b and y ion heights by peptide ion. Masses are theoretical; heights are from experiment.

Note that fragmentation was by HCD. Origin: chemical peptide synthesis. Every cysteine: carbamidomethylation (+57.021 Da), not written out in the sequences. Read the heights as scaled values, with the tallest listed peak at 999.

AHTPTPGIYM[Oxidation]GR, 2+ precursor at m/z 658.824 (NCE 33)
175.119 <103>[y_1] 209.103 <999>[b_2] 232.140 <14>[y_2] 310.151 <549>[b_3] 405.202 <95>[y_7^2]
455.726 <15>[y_8^2] 542.239 <30>[y_4] 554.776 <19>[y_10^2] 712.345 <33>[y_6] 809.397 <122>[y_7]
910.445 <27>[y_8] 1007.498 <580>[y_9] 1108.546 <155>[y_10]

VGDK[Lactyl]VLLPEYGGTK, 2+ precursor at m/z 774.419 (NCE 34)
147.113 <28>[y_1] 157.097 <15>[b_2] 248.160 <14>[y_2] 272.124 <29>[b_3] 305.182 <58>[y_3]
362.203 <150>[y_4] 472.240 <280>[b_4] 525.267 <216>[y_5] 571.309 <95>[b_5] 654.309 <39>[y_6]
684.393 <56>[b_6] 751.362 <999>[y_7] 797.477 <10>[b_7] 864.446 <377>[y_8] 977.530 <508>[y_9]
1076.599 <228>[y_10] 1276.715 <12>[y_11] 1448.763 <12>[y_13]

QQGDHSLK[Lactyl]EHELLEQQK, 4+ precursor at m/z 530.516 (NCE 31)
147.113 <702>[y_1] 275.171 <266>[y_2] 283.620 <113>[b_5^2] 323.182 <164>[y_5^2] 403.230 <207>[y_3]
518.611 <93>[y_12^3] 529.930 <222>[b_13^3] 532.273 <999>[y_4] 564.297 <46>[y_13^3] 577.296 <140>[y_9^2]
602.639 <74>[y_14^3] 615.631 <86>[b_15^3] 621.646 <547>[y_15^3] 645.357 <789>[y_5] 677.354 <389>[y_10^2]
733.896 <279>[y_11^2] 737.850 <125>[b_12^2] 758.441 <402>[y_6] 766.348 <51>[b_7] 777.412 <412>[y_12^2]
858.913 <104>[b_14^2] 887.483 <255>[y_7] 966.464 <53>[b_8] 1153.585 <80>[y_9]

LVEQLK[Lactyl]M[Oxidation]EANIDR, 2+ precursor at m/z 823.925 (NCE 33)
175.119 <657>[y_1] 213.160 <698>[b_2] 290.146 <352>[y_2] 342.202 <166>[b_3] 403.230 <256>[y_3]
470.261 <268>[b_4] 517.273 <411>[y_4] 532.756 <134>[y_8^2] 583.345 <120>[b_5] 588.310 <532>[y_5]
589.298 <130>[y_9^2] 717.353 <590>[y_6] 864.388 <999>[y_7] 1064.504 <983>[y_8] 1130.576 <104>[b_9]
1177.588 <579>[y_9] 1305.647 <264>[y_10] 1357.703 <39>[b_11] 1434.689 <299>[y_11]

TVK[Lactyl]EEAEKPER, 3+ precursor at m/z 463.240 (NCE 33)
175.119 <270>[y_1] 201.111 <18>[y_3^2] 201.123 <155>[b_2] 265.158 <30>[y_4^2] 304.162 <88>[y_2]
329.680 <10>[y_5^2] 330.166 <240>[b_5^2] 365.198 <77>[y_6^2] 401.214 <703>[y_3] 429.719 <101>[y_7^2]
494.241 <149>[y_8^2] 529.309 <322>[y_4] 594.299 <999>[y_9^2] 643.833 <91>[y_10^2] 658.352 <187>[y_5]
729.389 <305>[y_6] 858.432 <517>[y_7] 987.474 <349>[y_8] 1187.590 <12>[y_9]